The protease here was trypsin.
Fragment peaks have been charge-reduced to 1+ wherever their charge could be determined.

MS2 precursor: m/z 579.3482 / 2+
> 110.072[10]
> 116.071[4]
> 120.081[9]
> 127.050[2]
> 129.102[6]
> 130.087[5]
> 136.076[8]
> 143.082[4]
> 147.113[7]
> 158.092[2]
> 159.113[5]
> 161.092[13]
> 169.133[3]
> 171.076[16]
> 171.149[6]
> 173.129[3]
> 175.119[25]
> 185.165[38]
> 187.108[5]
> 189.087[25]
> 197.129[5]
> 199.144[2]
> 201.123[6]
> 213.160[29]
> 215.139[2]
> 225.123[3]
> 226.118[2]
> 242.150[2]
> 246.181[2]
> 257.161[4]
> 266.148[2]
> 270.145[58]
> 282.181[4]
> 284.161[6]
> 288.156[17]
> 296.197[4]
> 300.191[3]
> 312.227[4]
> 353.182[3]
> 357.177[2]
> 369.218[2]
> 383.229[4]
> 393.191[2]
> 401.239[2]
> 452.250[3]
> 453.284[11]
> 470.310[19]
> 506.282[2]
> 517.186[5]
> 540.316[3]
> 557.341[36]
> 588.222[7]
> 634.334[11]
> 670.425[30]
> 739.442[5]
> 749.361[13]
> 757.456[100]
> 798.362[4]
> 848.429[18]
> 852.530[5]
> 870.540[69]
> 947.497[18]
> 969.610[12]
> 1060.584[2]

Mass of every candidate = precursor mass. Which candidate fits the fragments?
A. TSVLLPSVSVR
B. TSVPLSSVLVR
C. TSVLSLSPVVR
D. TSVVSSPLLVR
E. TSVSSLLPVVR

The peptide is TSVLSLSPVVR (C).

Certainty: 99%
Labelled peaks:
m/z 175.119: y1
m/z 470.310: y4
m/z 557.341: y5
m/z 670.425: y6
m/z 757.456: y7
m/z 870.540: y8
m/z 969.610: y9
m/z 189.087: b2
m/z 288.156: b3
m/z 401.239: b4
m/z 158.092: y1-NH3
m/z 257.161: y2-NH3
m/z 453.284: y4-NH3
m/z 540.316: y5-NH3
m/z 739.442: y7-H2O
m/z 852.530: y8-H2O
m/z 171.076: b2-H2O
m/z 270.145: b3-H2O
m/z 383.229: b4-H2O
m/z 161.092: a2
m/z 159.113: int. SV-CO
m/z 169.133: int. PV-CO
m/z 171.149: int. VV-CO
m/z 173.129: int. LS-CO
m/z 185.165: int. VL-CO
m/z 187.108: int. SV
m/z 197.129: int. PV
m/z 199.144: int. VV
m/z 201.123: int. LS
m/z 213.160: int. VL
m/z 266.148: int. SPV-H2O
m/z 282.181: int. SVL-H2O
m/z 284.161: int. SPV
m/z 296.197: int. PVV
m/z 300.191: int. SVL